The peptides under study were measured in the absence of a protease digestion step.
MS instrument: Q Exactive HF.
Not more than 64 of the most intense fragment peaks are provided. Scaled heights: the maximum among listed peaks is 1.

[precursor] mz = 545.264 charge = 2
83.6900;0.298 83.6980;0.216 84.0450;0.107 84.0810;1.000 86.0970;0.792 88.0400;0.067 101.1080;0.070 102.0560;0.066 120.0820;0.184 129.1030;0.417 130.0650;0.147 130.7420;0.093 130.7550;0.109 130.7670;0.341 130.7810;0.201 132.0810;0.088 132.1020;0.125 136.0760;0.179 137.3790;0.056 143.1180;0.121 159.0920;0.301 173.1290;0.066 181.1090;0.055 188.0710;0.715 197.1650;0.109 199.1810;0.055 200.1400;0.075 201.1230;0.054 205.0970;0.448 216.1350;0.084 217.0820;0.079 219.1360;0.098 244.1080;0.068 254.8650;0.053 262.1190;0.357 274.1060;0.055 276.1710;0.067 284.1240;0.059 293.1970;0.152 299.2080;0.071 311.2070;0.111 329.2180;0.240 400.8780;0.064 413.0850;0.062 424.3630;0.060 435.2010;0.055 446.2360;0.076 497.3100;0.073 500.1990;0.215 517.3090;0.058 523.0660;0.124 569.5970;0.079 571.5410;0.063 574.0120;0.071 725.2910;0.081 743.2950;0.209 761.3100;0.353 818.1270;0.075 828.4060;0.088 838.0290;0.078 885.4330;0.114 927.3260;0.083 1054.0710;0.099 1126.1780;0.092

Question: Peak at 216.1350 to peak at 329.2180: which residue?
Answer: The observed gap, 113.0830, agrees with the residue mass of leucine or isoleucine (L/I), 113.0841.

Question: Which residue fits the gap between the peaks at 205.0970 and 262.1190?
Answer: The gap is 57.0220, which matches glycine (G), residue mass 57.0215.

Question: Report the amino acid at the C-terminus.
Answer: W = tryptophan.

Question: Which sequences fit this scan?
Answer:
1. KSLPADTDGW [0.99]

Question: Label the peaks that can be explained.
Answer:
imm. K-NH3: 84.0810
imm. L/I: 86.0970
y1: 205.0970
y2: 262.1190
y7: 761.3100
imm. W: 159.0920
b3: 329.2180
int(PADTD): 500.1990
y7-H2O: 743.2950
b9: 885.4330
b3-H2O: 311.2070
b8: 828.4060
b2: 216.1350
b5: 497.3100
a1: 101.1080
y2-H2O: 244.1080
imm. D: 88.0400
int(PAD): 284.1240
int(TDG): 274.1060

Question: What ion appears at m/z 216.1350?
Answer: That peak, m/z 216.1350, is b2: the first 2 residues (KS), charge 1+.